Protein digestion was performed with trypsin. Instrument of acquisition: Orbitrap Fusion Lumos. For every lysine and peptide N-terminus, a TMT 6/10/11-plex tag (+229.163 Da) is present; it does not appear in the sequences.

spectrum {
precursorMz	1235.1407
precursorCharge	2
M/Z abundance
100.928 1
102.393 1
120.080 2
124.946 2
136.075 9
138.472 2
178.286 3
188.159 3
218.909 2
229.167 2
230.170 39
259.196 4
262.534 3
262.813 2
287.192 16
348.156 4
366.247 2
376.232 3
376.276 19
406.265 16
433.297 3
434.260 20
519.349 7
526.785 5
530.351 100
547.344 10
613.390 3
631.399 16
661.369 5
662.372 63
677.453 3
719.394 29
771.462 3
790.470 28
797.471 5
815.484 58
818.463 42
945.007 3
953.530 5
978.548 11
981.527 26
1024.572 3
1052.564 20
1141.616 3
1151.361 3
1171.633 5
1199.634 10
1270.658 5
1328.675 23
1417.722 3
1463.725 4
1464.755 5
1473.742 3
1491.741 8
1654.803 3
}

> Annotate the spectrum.
ion	m/z
y1 +K	376.276
y2 +G	433.297
y3 +P	530.351
y4 +T	631.399
y6 +PS	815.484
y7 +Y	978.548
y8 +Y	1141.616
y9 +E	1270.658
y10 +F	1417.722
b1 +G	287.192
b2 +F	434.260
b3 +L	547.344
b4 +D	662.372
b5 +G	719.394
b6 +V	818.463
b7 +Y	981.527
b8 +A	1052.564
b9 +F	1199.634
b10 +E	1328.675
b11 +Y	1491.741
b12 +Y	1654.803
y4-H2O	613.390
y6-H2O	797.471
a1	259.196
a2	406.265
a3	519.349
a6	790.470
a7	953.530
a8	1024.572
a9	1171.633
internal AFE	348.156
immonium F	120.080
immonium Y	136.075
intact tag	230.170

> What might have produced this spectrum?
GFLDGVYAFEYYPSTPGK
Estimated probability: 99%
Next best: none found

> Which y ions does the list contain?
y1, y2, y3, y4, y6, y7, y8, y9 and y10.

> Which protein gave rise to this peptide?
Filamin B (FLNB, A0A8C0PEU4), residues 505 to 522.

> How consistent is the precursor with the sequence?
Using the theoretical m/z of 1235.1408, one obtains an error of 0.0 ppm.